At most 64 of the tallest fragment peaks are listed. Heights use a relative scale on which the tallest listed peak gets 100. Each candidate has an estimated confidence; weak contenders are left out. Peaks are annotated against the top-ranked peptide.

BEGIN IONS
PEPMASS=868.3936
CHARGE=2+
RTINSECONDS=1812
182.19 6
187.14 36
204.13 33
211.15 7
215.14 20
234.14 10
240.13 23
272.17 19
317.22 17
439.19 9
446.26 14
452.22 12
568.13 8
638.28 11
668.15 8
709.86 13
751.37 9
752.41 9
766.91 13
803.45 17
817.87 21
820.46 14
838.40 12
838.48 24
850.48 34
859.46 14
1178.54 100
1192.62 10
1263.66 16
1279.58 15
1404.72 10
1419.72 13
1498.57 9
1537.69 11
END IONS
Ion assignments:
- y2, 234.14
- y4, 452.22
- y6, 638.28
- y7, 751.37
- y8, 838.40
- y12, 1178.54
- y13, 1279.58
- y16, 1537.69
- y17^2, 817.87
- b5-H2O, 439.19
Proposed sequence: TPGSNTPGGESLADSMSK, probability 0.99
PTMs: none | Chemical formula: C69H114N20O30S | Theoretical neutral mass: 1734.7730 Da | Matched intensity: 35% | Backbone bonds with an ion: 9 of 17 | Source protein: Mitochondrial distribution and morphology protein (CTHT_0030550, G0S3T3) | Species: Chaetomium thermophilum | Neutral mass: 1734.773 Da

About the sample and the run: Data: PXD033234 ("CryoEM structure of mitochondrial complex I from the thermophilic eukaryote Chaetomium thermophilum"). The material is from Thermochaetoides thermophila. Sample details: material: purified mitochondrial complex I. The protease here was trypsin. The instrument was Orbitrap Fusion Lumos, and the fragmentation method was HCD.